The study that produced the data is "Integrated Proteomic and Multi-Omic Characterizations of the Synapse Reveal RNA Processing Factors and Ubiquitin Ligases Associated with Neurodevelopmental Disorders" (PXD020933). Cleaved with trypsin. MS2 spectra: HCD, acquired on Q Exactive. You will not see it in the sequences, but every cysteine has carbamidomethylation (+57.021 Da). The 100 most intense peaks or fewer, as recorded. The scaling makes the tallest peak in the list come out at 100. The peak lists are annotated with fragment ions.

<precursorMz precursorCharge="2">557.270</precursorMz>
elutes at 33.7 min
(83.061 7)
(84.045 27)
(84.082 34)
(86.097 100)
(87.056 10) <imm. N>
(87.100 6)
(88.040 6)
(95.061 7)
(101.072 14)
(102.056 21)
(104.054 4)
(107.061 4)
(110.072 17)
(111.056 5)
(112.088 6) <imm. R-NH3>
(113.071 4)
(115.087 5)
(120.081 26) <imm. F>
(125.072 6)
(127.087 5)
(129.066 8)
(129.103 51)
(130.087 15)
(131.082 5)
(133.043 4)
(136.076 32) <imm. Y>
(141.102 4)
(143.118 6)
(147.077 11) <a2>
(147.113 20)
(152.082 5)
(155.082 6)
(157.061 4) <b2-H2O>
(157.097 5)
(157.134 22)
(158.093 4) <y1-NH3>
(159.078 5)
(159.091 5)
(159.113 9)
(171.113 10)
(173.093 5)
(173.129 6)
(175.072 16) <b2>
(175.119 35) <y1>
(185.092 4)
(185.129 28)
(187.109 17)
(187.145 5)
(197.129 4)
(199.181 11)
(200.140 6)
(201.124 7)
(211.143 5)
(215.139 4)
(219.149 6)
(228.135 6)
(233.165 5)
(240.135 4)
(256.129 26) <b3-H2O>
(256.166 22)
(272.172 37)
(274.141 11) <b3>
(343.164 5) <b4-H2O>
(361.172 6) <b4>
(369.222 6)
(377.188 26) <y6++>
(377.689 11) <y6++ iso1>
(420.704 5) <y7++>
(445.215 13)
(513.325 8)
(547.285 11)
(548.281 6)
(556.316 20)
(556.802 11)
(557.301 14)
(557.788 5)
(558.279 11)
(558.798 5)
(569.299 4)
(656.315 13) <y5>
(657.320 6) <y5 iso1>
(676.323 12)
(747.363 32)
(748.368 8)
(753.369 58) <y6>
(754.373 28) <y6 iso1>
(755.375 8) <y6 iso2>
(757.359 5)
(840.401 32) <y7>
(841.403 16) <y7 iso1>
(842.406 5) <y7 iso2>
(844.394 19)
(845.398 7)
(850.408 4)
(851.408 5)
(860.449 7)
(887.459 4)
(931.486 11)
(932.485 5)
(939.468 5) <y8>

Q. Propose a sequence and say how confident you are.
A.
  SSVSPGYNFR (secure)

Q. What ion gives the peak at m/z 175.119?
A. Identity of m/z 175.119: y1 - the last residue (R), charge 1+.

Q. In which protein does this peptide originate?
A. P2X purinoceptor 3 (P2RX3, P56373, Homo sapiens), residues 272 to 281; number of other genes with the same peptide: 1.

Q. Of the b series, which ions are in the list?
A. b2, b3 and b4.